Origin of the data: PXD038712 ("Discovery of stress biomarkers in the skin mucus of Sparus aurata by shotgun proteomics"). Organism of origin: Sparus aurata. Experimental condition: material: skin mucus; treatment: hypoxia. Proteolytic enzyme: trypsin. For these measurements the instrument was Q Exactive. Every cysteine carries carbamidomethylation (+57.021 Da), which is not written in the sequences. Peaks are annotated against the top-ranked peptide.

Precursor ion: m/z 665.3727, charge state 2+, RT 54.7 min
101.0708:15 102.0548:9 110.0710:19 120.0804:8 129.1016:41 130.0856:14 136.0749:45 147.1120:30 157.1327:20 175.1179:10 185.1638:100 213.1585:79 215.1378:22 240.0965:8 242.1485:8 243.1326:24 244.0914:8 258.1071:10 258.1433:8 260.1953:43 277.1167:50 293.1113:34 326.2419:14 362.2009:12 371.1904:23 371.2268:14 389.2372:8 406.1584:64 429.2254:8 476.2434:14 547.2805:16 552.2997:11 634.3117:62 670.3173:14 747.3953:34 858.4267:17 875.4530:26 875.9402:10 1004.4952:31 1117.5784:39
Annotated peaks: 101.0708 -> imm(Q) | 102.0548 -> imm(E) | 129.1016 -> y1-H2O | 130.0856 -> y1-NH3 | 147.1120 -> y1 | 185.1638 -> a2 | 213.1585 -> b2 | 215.1378 -> int(LE-CO) | 240.0965 -> int(EQ-H2O) | 242.1485 -> int(QI) | 243.1326 -> int(LE) | 258.1071 -> int(EQ) | 258.1433 -> y2-NH3 | 326.2419 -> b3 | 362.2009 -> y3 | 371.1904 -> int(LEQ) | 429.2254 -> y8-H2O^2+ | 476.2434 -> y4 | 547.2805 -> y5 | 634.3117 -> y6 | 747.3953 -> y7 | 858.4267 -> y8-NH3 | 875.4530 -> y8 | 1004.4952 -> y9 | 1117.5784 -> y10
Rank 1: VILEQISANSQK (99%)
PTMs: none
Precursor error: +0.7 ppm
Bonds covered: 9 of 11
Organism: Sparus aurata
Measured neutral mass: 1328.731 Da
Order taken from the database: V1-I2, S10-Q11